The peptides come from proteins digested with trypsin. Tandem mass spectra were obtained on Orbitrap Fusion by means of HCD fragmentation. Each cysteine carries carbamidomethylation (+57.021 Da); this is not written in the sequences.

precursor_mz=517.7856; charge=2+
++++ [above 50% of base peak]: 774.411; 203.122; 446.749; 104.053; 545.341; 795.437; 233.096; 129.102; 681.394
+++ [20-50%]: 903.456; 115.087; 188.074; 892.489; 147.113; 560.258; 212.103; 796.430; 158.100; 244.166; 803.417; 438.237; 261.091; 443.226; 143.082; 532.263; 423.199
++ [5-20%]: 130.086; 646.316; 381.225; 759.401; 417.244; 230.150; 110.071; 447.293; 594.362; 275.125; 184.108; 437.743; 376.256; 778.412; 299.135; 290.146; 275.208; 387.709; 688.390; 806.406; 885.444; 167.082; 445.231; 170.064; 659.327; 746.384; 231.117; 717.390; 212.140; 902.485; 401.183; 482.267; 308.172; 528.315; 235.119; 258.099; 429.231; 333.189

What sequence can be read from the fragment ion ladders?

The precursor appears at m/z 517.7856 with charge 2+; its neutral mass is 1033.557 Da.

y ladder, read from the C-terminal end, beginning with water plus a proton (19.018):
y1 147.113: +128.095 = K
y2 275.208: +128.095 = K
y3 376.256: +101.048 = T
y4 447.293: +71.037 = A
y5 594.362: +147.069 = F
y6 681.394: +87.032 = S
y7 795.437: +114.043 = N
y8 892.489: +97.052 = P
From the final y ion to the full peptide (MH+): 142.07 = perhaps A + A

Reading, N- to C-terminus: {142.07}PNSFATKK (unresolved stretches are given as masses).

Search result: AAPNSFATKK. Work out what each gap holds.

The gap of 142.07 is AA, calculated 142.074.
Calculated mass 1033.556 Da; observed 1033.557 Da.

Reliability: 99%
Fragment annotation: y1+ = 147.113 | y2+ = 275.208 | y3+ = 376.256 | y4+ = 447.293 | y5+ = 594.362 | y6+ = 681.394 | y7+ = 795.437 | y8+ = 892.489 | y8++ = 446.749 | y9++ = 482.267 | b2+ = 143.082 | y1-H2O+ = 129.102 | y1-NH3+ = 130.086 | y7-NH3+ = 778.412 | y8-H2O++ = 437.743 | y8-NH3++ = 438.237 | b5-H2O+ = 423.199 | a2+ = 115.087 | a3+ = 212.140 | int(PNS) = 299.135
Probable co-eluting peptide: MVDGLHHPK/2 at m/z 517.27, with b2+ = 231.117 | y2+ = 244.166 | y3+ = 381.225 | y6+ = 688.390 | y7+ = 803.417 | y8+ = 902.485